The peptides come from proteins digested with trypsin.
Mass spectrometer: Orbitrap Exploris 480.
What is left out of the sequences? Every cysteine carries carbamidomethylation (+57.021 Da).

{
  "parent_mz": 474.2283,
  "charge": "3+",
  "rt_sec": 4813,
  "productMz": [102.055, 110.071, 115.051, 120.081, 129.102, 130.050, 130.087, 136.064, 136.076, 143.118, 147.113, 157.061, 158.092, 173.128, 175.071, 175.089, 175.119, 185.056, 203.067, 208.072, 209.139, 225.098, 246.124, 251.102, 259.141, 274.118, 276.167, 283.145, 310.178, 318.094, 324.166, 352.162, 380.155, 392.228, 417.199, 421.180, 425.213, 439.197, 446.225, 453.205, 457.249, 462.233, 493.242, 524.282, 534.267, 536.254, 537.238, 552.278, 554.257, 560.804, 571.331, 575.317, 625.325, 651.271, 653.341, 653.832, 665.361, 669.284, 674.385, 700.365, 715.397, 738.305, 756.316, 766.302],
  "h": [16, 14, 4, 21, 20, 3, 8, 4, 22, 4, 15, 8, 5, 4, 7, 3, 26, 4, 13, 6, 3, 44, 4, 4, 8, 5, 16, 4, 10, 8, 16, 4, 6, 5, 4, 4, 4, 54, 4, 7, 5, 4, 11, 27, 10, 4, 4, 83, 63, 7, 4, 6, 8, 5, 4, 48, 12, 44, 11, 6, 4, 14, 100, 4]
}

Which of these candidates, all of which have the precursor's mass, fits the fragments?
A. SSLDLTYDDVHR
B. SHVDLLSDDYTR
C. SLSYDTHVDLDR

Choice B, SHVDLLSDDYTR. Matched fragment ions of the b and y series: 3 for A, 10 for B and 1 for C.

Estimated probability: 0.99
Labelled peaks:
175.119 y1
276.167 y2
554.257 y4
669.284 y5
756.316 y6
225.098 b2
324.166 b3
439.197 b4
552.278 b5
665.361 b6
158.092 y1-NH3
259.141 y2-NH3
651.271 y5-H2O
738.305 y6-H2O
421.180 b4-H2O
534.267 b5-H2O
425.213 b8-H2O^2
524.282 a5
175.071 int. SD-CO
185.056 int. SD-H2O
203.067 int. SD
318.094 int. SDD
352.162 int. HVD
110.071 H immonium
136.076 Y immonium